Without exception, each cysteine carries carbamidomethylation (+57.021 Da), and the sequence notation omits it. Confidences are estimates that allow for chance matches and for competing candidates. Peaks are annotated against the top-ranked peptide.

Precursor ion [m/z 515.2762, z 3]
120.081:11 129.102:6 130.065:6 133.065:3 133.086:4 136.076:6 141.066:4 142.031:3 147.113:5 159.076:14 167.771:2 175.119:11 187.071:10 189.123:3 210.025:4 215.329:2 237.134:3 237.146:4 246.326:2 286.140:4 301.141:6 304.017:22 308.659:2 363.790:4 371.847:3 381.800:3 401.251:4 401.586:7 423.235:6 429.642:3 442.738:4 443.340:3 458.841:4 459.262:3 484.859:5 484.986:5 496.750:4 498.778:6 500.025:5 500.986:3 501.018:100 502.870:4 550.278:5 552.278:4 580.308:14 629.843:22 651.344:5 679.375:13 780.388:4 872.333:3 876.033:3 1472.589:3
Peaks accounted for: none made
Match: no reliable match
Precursor neutral mass: 1542.807 Da

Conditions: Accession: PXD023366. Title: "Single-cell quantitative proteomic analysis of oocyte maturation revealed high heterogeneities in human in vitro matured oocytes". Sample species: Homo sapiens. For digestion, trypsin was used. Instrument used: Q Exactive HF. Fragmentation used: HCD.